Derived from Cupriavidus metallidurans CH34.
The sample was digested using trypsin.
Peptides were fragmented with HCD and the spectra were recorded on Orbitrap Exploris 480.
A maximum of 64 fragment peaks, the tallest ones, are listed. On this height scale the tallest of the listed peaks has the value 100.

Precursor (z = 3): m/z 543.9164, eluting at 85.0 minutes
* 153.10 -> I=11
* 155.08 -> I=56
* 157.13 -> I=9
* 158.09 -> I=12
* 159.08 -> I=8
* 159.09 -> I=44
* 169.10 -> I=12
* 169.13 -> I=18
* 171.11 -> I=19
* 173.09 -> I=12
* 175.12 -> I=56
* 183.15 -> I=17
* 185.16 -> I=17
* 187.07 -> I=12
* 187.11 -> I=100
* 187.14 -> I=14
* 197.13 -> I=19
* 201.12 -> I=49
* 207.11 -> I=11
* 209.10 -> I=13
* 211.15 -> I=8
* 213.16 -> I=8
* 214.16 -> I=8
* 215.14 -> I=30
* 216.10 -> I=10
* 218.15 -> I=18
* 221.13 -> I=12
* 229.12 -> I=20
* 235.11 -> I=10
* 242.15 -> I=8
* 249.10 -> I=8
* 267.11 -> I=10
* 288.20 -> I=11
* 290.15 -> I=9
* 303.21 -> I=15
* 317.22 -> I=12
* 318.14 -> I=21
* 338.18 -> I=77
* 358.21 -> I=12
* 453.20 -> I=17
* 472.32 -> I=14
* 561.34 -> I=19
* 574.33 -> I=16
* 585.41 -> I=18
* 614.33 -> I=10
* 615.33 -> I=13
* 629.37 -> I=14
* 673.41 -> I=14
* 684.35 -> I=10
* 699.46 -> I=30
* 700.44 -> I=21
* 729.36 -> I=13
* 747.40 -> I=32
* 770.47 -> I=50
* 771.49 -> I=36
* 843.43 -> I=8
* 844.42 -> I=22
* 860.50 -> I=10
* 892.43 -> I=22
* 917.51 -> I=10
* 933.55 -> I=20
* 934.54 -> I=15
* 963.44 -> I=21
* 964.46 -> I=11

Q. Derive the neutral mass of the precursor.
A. 1628.727 Da = 3 × (m/z − 1.00728).

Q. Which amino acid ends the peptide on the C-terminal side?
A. Arginine (R).

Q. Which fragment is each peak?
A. y1-NH3 at 158.09, immonium W at 159.09, y1 at 175.12, a2 at 187.11, y2 at 338.18, y3 at 453.20, y5 at 729.36, y6 at 892.43, y7 at 963.44

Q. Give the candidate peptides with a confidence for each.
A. DVWEHAYYIDYR, 99%

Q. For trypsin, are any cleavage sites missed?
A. There are none.

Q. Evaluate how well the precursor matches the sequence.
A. m/z (calc) = 543.9159; error = +0.9 ppm.

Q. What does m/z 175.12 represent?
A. The signal at m/z 175.12 is annotated y1: the last residue (R), charge 1+.

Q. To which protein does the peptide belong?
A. Superoxide dismutase (sodB, Q1LR01), residues 157 to 168.